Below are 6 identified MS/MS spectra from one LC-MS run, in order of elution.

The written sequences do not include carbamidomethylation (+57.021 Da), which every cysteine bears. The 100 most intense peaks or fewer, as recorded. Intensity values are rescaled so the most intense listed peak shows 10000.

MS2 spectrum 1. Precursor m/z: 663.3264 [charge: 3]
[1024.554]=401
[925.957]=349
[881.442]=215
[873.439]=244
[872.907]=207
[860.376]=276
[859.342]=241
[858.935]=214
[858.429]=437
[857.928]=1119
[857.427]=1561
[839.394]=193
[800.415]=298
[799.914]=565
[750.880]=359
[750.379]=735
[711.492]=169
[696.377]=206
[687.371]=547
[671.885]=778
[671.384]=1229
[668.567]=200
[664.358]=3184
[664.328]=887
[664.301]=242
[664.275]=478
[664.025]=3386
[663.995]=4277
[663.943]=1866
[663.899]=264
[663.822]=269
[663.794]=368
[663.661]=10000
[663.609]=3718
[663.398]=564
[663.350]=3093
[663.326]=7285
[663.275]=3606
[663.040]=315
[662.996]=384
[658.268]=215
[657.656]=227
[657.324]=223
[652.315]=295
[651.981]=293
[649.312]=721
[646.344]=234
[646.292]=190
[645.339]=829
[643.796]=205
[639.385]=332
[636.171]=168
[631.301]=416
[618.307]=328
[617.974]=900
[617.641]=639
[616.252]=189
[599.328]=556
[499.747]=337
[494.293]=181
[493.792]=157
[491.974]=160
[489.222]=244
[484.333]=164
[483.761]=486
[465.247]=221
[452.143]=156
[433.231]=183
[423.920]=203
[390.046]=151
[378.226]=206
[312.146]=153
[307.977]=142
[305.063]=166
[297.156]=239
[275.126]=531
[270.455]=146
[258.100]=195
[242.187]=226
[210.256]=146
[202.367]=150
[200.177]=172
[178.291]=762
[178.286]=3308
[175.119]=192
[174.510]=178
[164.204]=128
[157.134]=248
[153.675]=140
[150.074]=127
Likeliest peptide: HHDVPADDDETQALLRR
Match confidence: probable
Mods: none
Molecular formula: C82H130N28O30
Mass error: +3.3 ppm
Explained intensity: 23%
Precursor neutral mass: 1986.957 Da
Peak assignments:
| m/z | ion |
|---|---|
| 175.12 | y1 |
| 275.13 | b2 |
| 489.22 | b4 |
| 493.79 | y8++ |
| 494.29 | y8++ isotope |
| 617.64 | y16+++ |
| 617.97 | y16+++ isotope |
| 618.31 | y16+++ 2nd isotope |
| 657.32 | precursor-H2O+++ |
| 657.66 | precursor-H2O+++ isotope |
| 663.33 | precursor+++ |
| 750.38 | y13++ |
| 750.88 | y13++ isotope |
| 799.91 | y14++ |
| 800.42 | y14++ isotope |
| 857.43 | y15++ |
| 857.93 | y15++ isotope |
| 858.43 | y15++ 2nd isotope |
| 858.94 | y15++ 3rd isotope |
| 925.96 | y16++ |

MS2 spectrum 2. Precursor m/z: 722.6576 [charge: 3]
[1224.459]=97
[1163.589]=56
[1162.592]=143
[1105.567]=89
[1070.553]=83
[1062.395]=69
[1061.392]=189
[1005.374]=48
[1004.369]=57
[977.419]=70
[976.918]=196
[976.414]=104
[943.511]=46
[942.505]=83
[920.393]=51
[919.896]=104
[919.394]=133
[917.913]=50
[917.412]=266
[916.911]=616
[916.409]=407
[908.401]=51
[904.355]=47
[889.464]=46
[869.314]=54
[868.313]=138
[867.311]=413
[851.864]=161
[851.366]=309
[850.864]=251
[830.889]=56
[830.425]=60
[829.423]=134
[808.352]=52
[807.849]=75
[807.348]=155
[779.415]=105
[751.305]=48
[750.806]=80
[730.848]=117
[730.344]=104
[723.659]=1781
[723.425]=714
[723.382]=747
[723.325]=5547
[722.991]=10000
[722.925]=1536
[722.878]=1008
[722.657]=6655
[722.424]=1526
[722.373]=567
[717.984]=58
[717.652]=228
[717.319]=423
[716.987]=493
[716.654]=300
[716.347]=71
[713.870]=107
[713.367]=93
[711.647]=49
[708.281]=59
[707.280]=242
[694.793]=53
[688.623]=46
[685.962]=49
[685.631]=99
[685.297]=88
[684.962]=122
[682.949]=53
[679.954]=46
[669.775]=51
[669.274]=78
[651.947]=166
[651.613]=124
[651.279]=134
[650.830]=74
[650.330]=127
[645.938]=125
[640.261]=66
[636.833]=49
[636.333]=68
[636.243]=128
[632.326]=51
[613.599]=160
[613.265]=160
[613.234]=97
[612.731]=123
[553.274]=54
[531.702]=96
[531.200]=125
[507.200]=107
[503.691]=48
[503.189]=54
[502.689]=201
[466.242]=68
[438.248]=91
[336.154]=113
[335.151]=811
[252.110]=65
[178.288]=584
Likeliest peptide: LTNHSLYLYGHCAEGDCR
Match confidence: confident
Mods: only the fixed ones
Molecular formula: C91H136N28O30S2
Mass error: +4.2 ppm
Explained intensity: 81%
Precursor neutral mass: 2164.951 Da
Peak assignments:
| m/z | ion |
|---|---|
| 252.11 | int NH |
| 335.15 | y2 |
| 336.15 | y2 isotope |
| 438.25 | a4 |
| 466.24 | b4 |
| 502.69 | y8++ |
| 503.19 | y8++ isotope |
| 503.69 | y8++ 2nd isotope |
| 507.20 | y4 |
| 531.20 | y9++ |
| 531.70 | y9++ isotope |
| 553.27 | b5 |
| 612.73 | y10++ |
| 613.23 | y10++ isotope |
| 613.27 | y15+++ |
| 613.60 | y15+++ isotope |
| 636.24 | y5 |
| 650.33 | b11++ |
| 650.83 | b11++ isotope |
| 651.28 | y16+++ |
| 651.61 | y16+++ isotope |
| 651.95 | y16+++ 2nd isotope |
| 669.27 | y11++ |
| 669.78 | y11++ isotope |
| 684.96 | y17+++ |
| 685.30 | y17+++ isotope |
| 685.63 | y17+++ 2nd isotope |
| 685.96 | y17+++ 3rd isotope |
| 707.28 | y6 |
| 708.28 | y6 isotope |
| 716.65 | precursor-H2O+++ |
| 716.99 | precursor-NH3+++ |
| 717.32 | precursor-NH3+++ isotope |
| 717.65 | precursor-NH3+++ 2nd isotope |
| 717.98 | precursor-NH3+++ 3rd isotope |
| 722.66 | precursor+++ |
| 722.99 | precursor+++ isotope |
| 723.33 | precursor+++ 2nd isotope |
| 723.66 | precursor+++ 3rd isotope |
| 730.34 | b12++ |
| 730.85 | b12++ isotope |
| 750.81 | y12++ |
| 751.31 | y12++ isotope |
| 807.35 | y13++ |
| 807.85 | y13++ isotope |
| 808.35 | y13++ 2nd isotope |
| 829.42 | b7 |
| 830.43 | b7 isotope |
| 850.86 | y14++ |
| 851.37 | y14++ isotope |
| 851.86 | y14++ 2nd isotope |
| 867.31 | y7 |
| 868.31 | y7 isotope |
| 869.31 | y7 2nd isotope |
| 916.41 | b16++ |
| 916.91 | b16++ isotope |
| 917.41 | b16++ 2nd isotope |
| 917.91 | b16++ 3rd isotope |
| 919.39 | y15++ |
| 919.90 | y15++ isotope |
| 920.39 | y15++ 2nd isotope |
| 942.51 | b8 |
| 943.51 | b8 isotope |
| 976.41 | y16++ |
| 976.92 | y16++ isotope |
| 977.42 | y16++ 2nd isotope |
| 1004.37 | y8 |
| 1005.37 | y8 isotope |
| 1061.39 | y9 |
| 1062.40 | y9 isotope |
| 1105.57 | b9 |
| 1162.59 | b10 |
| 1163.59 | b10 isotope |
| 1224.46 | y10 |

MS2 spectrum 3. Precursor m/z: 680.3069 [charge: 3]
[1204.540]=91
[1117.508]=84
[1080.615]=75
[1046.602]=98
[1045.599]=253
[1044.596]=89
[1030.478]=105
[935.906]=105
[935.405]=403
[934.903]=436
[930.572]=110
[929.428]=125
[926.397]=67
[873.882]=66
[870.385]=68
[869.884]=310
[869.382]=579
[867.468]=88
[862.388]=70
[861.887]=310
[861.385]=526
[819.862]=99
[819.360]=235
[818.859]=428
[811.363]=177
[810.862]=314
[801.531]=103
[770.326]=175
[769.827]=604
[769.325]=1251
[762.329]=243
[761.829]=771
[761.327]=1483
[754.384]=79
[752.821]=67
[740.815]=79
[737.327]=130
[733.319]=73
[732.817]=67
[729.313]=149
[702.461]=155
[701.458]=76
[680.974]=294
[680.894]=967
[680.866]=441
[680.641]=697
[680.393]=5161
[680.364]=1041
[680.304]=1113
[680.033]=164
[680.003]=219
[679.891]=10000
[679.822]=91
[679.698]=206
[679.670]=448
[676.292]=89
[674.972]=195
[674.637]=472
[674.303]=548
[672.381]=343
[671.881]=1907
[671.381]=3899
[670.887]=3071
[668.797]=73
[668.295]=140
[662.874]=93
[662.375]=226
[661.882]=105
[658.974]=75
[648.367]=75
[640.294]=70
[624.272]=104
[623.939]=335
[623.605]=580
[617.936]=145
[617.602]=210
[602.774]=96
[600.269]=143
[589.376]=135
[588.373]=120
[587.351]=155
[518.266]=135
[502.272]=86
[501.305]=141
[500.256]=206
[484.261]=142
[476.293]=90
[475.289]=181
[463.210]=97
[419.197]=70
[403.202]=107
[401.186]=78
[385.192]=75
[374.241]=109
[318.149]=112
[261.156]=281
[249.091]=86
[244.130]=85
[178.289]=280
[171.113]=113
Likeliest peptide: GLM(+15.99)TVGEMSSTSLEHCQR
Match confidence: probable
Mods: oxidation on M3
Molecular formula: C80H135N25O31S3
Mass error: +3.5 ppm
Explained intensity: 24%
Precursor neutral mass: 2037.899 Da
Peak assignments:
| m/z | ion |
|---|---|
| 171.11 | b2 |
| 318.15 | b3 |
| 401.19 | b4-H2O |
| 419.20 | b4 |
| 463.21 | y3 |
| 500.26 | b5-H2O |
| 518.27 | b5 |
| 600.27 | y4 |
| 602.77 | y10++ |
| 623.61 | y16+++ |
| 623.94 | y16+++ isotope |
| 624.27 | y16+++ 2nd isotope |
| 658.97 | precursor-CH4SO+++ |
| 668.30 | y11++ |
| 668.80 | y11++ isotope |
| 674.30 | precursor-H2O+++ |
| 674.64 | precursor-H2O+++ isotope |
| 674.97 | precursor-H2O+++ 2nd isotope |
| 680.30 | precursor+++ |
| 680.64 | precursor+++ isotope |
| 680.97 | precursor+++ 2nd isotope |
| 729.31 | y5 |
| 732.82 | y12++ |
| 733.32 | y12++ isotope |
| 752.82 | y13-NH3++ |
| 761.33 | y13++ |
| 761.83 | y13++ isotope |
| 762.33 | y13++ 2nd isotope |
| 810.86 | y14++ |
| 811.36 | y14++ isotope |
| 861.39 | y15++ |
| 861.89 | y15++ isotope |
| 862.39 | y15++ 2nd isotope |
| 926.40 | y16-NH3++ |
| 929.43 | y7 |
| 934.90 | y16++ |
| 935.41 | y16++ isotope |
| 935.91 | y16++ 2nd isotope |
| 1030.48 | y8 |
| 1117.51 | y9 |
| 1204.54 | y10 |

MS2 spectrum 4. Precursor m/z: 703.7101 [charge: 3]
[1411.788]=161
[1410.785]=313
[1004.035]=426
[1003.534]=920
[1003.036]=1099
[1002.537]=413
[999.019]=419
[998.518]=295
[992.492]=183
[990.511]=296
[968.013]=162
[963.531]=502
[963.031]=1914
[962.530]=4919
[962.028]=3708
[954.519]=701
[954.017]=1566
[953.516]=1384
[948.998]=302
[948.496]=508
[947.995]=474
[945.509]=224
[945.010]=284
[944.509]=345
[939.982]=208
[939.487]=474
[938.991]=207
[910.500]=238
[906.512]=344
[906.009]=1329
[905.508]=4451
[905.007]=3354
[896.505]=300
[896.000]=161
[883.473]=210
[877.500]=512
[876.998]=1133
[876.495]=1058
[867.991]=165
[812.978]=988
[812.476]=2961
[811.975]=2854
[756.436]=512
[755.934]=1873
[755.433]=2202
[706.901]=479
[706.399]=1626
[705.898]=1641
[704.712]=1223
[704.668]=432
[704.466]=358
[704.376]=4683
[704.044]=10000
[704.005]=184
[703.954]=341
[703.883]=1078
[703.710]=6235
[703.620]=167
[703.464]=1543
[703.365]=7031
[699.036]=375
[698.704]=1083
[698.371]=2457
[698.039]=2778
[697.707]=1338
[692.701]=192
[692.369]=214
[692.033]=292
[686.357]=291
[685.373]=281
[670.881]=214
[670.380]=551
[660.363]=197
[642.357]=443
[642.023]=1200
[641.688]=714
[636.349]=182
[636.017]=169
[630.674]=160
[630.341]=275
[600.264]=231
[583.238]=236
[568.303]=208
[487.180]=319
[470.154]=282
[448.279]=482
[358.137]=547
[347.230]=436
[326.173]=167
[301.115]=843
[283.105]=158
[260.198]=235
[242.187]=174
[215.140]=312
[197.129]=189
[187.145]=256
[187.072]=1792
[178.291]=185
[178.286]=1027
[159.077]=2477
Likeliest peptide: ITEYEKDANGELVAKTSLK
Match confidence: probable
Mods: none
Molecular formula: C92H153N23O33
Mass error: +4.0 ppm
Explained intensity: 18%
Precursor neutral mass: 2108.108 Da
Peak assignments:
| m/z | ion |
|---|---|
| 187.15 | a2 |
| 197.13 | b2-H2O |
| 215.14 | b2 |
| 242.19 | y2-H2O |
| 260.20 | y2 |
| 326.17 | b3-H2O |
| 347.23 | y3 |
| 448.28 | y4 |
| 697.71 | precursor-H2O+++ |
| 698.04 | precursor-NH3+++ |
| 698.37 | precursor-NH3+++ isotope |
| 698.70 | precursor-NH3+++ 2nd isotope |
| 699.04 | precursor-NH3+++ 3rd isotope |
| 703.71 | precursor+++ |
| 883.47 | y16++ |
| 938.99 | y17-H2O++ |
| 939.49 | y17-NH3++ |
| 939.98 | y17-NH3++ isotope |
| 948.00 | y17++ |
| 948.50 | y17++ isotope |
| 949.00 | y17++ 2nd isotope |
| 998.52 | y18++ |
| 999.02 | y18++ isotope |

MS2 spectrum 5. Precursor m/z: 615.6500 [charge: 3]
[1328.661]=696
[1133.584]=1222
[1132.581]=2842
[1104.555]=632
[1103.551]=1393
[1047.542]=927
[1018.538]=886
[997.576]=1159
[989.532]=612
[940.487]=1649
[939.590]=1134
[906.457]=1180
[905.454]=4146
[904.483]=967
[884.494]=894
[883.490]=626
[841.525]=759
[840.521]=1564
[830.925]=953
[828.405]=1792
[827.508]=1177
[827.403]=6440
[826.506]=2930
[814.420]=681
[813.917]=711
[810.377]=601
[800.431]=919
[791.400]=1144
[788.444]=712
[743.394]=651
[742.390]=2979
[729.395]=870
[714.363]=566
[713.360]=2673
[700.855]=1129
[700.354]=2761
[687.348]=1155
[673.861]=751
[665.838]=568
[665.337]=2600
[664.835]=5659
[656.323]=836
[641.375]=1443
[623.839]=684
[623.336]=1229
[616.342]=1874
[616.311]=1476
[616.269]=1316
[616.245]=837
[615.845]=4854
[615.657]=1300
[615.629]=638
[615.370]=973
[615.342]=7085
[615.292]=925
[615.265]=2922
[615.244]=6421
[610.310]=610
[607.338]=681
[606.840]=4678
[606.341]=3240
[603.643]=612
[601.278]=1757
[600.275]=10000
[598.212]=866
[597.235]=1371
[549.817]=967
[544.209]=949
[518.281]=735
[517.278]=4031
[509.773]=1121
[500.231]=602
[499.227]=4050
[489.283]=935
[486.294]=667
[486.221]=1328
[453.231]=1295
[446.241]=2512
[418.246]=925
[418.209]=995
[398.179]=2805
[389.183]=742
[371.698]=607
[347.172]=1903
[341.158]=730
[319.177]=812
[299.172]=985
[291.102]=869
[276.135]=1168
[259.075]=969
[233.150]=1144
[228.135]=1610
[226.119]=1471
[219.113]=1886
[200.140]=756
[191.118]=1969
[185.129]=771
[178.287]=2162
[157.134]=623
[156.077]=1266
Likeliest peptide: FAGAVAPQYLNITTGGQH
Match confidence: confident
Mods: none
Molecular formula: C83H125N23O25
Mass error: +3.5 ppm
Explained intensity: 54%
Precursor neutral mass: 1843.928 Da
Peak assignments:
| m/z | ion |
|---|---|
| 156.08 | y1 |
| 191.12 | a2 |
| 200.14 | int LN-CO |
| 219.11 | b2 |
| 226.12 | int PQ |
| 228.14 | int LN |
| 276.14 | b3 |
| 299.17 | int AGAV |
| 319.18 | a4 |
| 341.16 | y3 |
| 347.17 | b4 |
| 389.18 | int PQY |
| 398.18 | y4 |
| 418.25 | a5 |
| 446.24 | b5 |
| 489.28 | a6 |
| 499.23 | y5 |
| 500.23 | y5 isotope |
| 517.28 | b6 |
| 518.28 | b6 isotope |
| 600.28 | y6 |
| 601.28 | y6 isotope |
| 616.31 | int PQYLN |
| 656.32 | y12-NH3++ |
| 664.84 | y12++ |
| 665.34 | y12++ isotope |
| 665.84 | y12++ 2nd isotope |
| 700.35 | y13++ |
| 700.86 | y13++ isotope |
| 713.36 | y7 |
| 714.36 | y7 isotope |
| 729.40 | int PQYLNI |
| 742.39 | b8 |
| 743.39 | b8 isotope |
| 810.38 | y8-NH3 |
| 813.92 | y16++ |
| 814.42 | y16++ isotope |
| 827.40 | y8 |
| 828.41 | y8 isotope |
| 905.45 | b9 |
| 906.46 | b9 isotope |
| 940.49 | y9 |
| 1018.54 | b10 |
| 1103.55 | y10 |
| 1104.56 | y10 isotope |
| 1132.58 | b11 |
| 1133.58 | b11 isotope |
| 1328.66 | y12 |

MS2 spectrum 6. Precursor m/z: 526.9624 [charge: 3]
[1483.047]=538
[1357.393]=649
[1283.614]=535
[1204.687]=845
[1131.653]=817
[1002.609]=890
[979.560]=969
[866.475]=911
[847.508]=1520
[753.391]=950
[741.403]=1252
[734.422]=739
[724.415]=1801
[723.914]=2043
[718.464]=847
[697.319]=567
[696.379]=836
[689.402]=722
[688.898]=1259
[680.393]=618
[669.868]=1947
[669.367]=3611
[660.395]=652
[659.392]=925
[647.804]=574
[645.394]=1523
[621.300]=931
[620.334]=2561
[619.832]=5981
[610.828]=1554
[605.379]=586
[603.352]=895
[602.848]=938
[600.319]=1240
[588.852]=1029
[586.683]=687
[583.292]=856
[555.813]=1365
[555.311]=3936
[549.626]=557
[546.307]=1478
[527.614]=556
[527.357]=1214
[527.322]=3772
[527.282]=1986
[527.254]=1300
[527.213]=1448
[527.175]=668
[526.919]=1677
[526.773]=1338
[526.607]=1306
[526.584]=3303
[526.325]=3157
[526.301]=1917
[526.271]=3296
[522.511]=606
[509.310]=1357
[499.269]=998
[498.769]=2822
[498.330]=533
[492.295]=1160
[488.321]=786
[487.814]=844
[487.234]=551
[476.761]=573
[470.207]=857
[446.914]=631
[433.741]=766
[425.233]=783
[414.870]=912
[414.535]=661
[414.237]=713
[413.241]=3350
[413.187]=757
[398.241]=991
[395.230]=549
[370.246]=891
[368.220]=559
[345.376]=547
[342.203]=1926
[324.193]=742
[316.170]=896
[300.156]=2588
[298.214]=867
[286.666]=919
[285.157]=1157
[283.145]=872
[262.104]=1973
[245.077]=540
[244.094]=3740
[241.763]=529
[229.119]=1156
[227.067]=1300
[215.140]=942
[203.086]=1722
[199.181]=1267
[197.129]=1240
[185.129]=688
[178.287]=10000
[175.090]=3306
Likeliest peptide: AMLNGILLQHLLEN
Match confidence: confident
Mods: none
Molecular formula: C70H119N19O20S
Mass error: +3.4 ppm
Explained intensity: 26%
Precursor neutral mass: 1577.865 Da
Peak assignments:
| m/z | ion |
|---|---|
| 175.09 | a2 |
| 203.09 | b2 |
| 244.09 | y2-H2O |
| 245.08 | y2-NH3 |
| 262.10 | y2 |
| 285.16 | int LNG |
| 316.17 | b3 |
| 398.24 | int LNGI |
| 413.19 | b4-NH3 |
| 433.74 | y7++ |
| 470.21 | b5-NH3 |
| 487.23 | b5 |
| 492.30 | int LLQH |
| 546.31 | b10++ |
| 583.29 | b6-NH3 |
| 600.32 | b6 |
| 602.85 | b11++ |
| 603.35 | b11++ isotope |
| 659.39 | b12++ |
| 680.39 | y12-NH3++ |
| 688.90 | y12++ |
| 689.40 | y12++ isotope |
| 696.38 | b7-NH3 |
| 723.91 | b13++ |
| 724.42 | b13++ isotope |
| 753.39 | y6 |
| 866.48 | y7 |
| 979.56 | y8 |
| 1131.65 | y10-H2O |
| 1204.69 | b11 |

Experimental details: Biological source: Escherichia coli. Conditions of this sample: fraction: peptide SEC fraction 10. Enzymatic digestion was performed using trypsin. Mass spectrometer: Orbitrap Fusion Lumos. Fragmentation method: HCD.